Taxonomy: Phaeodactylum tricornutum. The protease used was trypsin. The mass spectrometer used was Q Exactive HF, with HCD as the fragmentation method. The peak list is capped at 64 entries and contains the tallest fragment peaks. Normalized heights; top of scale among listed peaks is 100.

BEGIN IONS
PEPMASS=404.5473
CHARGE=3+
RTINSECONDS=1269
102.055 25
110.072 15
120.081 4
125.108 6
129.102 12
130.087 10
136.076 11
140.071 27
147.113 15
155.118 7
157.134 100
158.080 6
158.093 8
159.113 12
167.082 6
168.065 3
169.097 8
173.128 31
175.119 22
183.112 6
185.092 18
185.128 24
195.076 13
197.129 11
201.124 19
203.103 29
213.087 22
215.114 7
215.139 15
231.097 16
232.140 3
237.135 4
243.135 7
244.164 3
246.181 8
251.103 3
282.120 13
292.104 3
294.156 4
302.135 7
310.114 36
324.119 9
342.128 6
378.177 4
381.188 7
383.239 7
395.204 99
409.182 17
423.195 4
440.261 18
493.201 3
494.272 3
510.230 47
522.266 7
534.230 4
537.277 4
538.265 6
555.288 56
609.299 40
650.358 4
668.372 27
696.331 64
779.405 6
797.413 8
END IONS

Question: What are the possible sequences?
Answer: ALETELN[Deamidated]GHVK (prob. 99%)

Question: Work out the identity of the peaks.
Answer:
102.06: immonium E
110.07: immonium H
129.10: y(1)-H2O
130.09: y(1)-NH3
147.11: y(1)
157.13: a(2)
185.13: b(2)
246.18: y(2)
294.16: int(GHV)
310.11: int(N[Deamidated]GH)
383.24: y(3)
409.18: int(N[Deamidated]GHV)
423.20: int(LN[Deamidated]GH)
440.26: y(4)
538.27: y(5)-NH3
555.29: y(5)
668.37: y(6)
779.41: y(7)-H2O
797.41: y(7)

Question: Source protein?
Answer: Annexin (PHATR_44109, B5Y5D4), residues 235 to 245.

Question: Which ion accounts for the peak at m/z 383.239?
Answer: Ion y(3) is the peak at m/z 383.239: the last 3 residues (HVK), charge 1+.

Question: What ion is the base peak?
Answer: m/z 157.134 is assigned as a(2), that is, the first 2 residues (AL), charge 1+, minus CO.

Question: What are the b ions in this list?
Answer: b2.